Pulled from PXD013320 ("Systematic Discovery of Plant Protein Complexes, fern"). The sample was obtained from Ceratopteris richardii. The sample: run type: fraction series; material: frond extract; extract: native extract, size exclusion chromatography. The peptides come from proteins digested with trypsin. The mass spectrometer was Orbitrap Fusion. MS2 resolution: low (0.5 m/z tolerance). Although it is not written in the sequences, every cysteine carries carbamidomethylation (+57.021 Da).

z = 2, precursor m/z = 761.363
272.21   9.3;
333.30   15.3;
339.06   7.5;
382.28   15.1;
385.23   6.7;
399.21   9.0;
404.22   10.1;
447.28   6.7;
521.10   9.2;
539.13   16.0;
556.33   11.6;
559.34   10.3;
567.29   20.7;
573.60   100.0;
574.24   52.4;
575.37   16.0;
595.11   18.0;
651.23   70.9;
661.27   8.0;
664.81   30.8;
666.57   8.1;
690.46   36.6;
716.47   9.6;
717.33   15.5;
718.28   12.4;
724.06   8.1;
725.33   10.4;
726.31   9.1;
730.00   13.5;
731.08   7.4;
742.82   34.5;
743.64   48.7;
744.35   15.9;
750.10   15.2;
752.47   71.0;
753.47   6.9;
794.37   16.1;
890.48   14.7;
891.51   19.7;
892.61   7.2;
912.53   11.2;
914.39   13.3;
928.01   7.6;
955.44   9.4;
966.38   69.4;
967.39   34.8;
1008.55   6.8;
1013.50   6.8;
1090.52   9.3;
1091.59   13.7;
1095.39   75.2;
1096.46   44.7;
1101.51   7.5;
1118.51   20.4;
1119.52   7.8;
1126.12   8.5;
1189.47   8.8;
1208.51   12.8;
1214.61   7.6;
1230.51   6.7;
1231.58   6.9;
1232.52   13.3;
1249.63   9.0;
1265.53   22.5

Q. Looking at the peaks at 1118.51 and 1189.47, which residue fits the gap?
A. For a gap of 70.96, the match is alanine (A), with residue mass 71.04.

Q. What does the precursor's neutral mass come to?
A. Result 1520.711 Da; calc: (m/z − 1.00728) × 2.

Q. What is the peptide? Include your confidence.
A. AANGLEGDNIYAGEK (confidence 99%)

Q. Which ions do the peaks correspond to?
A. 1095.39 y10, 752.47 p-H2O++, 966.38 y9, 1096.46 y10 13C, 690.46 y13++, 967.39 y9 13C, 1265.53 y12, 567.29 y5, 1118.51 b11, 794.37 y7, 539.13 b6-NH3, 333.30 y3, 1208.51 y11, 556.33 b6, 404.22 y4, 955.44 b10, 1090.52 a11, 399.21 a5, 1189.47 b12, 1119.52 b11 13C, 1101.51 b11-NH3

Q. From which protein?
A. LysM domain-containing protein (KP509_13G075900, A0A8T2TGZ0), residues 176 to 190.